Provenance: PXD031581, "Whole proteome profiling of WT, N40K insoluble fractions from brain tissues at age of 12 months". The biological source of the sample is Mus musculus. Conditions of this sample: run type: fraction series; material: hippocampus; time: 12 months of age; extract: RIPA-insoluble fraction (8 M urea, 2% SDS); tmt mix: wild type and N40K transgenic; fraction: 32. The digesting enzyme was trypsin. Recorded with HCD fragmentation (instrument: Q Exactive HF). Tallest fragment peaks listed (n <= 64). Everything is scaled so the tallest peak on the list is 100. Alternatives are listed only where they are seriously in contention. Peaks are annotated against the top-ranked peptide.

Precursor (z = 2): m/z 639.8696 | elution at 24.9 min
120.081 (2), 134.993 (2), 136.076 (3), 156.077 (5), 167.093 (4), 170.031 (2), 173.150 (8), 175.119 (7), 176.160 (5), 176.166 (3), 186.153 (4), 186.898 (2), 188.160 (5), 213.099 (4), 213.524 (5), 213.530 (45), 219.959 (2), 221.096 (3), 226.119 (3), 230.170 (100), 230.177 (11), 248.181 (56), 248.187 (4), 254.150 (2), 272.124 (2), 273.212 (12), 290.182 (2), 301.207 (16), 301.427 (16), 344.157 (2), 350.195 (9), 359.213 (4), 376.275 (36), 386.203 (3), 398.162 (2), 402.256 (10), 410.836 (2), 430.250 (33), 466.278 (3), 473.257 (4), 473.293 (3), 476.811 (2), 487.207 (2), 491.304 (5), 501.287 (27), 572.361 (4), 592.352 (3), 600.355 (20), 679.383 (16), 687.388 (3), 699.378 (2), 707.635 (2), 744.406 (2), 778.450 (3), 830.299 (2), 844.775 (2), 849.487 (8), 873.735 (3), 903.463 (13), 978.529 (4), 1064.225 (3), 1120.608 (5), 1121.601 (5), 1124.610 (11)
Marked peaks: 230.170 tag ion, 273.212 a1, 301.207 b1, 376.275 y1, 402.256 a2, 430.250 b2, 473.293 a3, 491.304 y2, 501.287 b3, 572.361 a4, 592.352 y3, 600.355 b4, 679.383 y4, 687.388 b5, 778.450 y5, 849.487 y6, 903.463 b7, 978.529 y7
Candidate peptides:
* [TMT6plex]-AEAVSTDK[TMT6plex] (0.99)
Modifications: a TMT 6/10/11-plex tag on the N-terminus and a TMT 6/10/11-plex tag on K8
Calculated mass: 1277.7233 Da
Precursor mass error: +1.1 ppm
Bonds covered: 7 of 7
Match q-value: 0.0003
From protein: RALY RNA binding protein-like (Ralyl, A0A0A6YXQ8)
Organism: Mus musculus
Precursor neutral mass: 1277.725 Da
Residues whose order the peaks leave open: none